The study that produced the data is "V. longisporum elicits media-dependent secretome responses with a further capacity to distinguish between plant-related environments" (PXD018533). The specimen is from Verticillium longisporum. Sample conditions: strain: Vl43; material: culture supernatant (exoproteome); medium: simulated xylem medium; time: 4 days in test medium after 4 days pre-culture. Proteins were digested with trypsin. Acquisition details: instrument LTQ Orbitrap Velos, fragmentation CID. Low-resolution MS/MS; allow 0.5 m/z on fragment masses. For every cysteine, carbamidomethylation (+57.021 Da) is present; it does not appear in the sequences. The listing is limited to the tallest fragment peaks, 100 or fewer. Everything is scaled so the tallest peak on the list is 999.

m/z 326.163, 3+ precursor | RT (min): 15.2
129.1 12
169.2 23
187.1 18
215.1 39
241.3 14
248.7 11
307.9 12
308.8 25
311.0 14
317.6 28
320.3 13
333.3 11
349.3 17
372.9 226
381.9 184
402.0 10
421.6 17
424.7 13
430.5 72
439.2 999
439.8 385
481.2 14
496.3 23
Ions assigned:
ion	m/z
y4	496.3
y5++	317.6
y6++	381.9
y7++	439.2
b2	215.1
y6-H2O++	372.9
Shortlist: {"VDEHYSVK": "almost certain, 99%"}
Modified residues: none
Chemical formula: C43H65N11O15
Monoisotopic mass: 975.4662 Da
Intensity explained: 69%
Residues whose order the peaks leave open: Y5-K8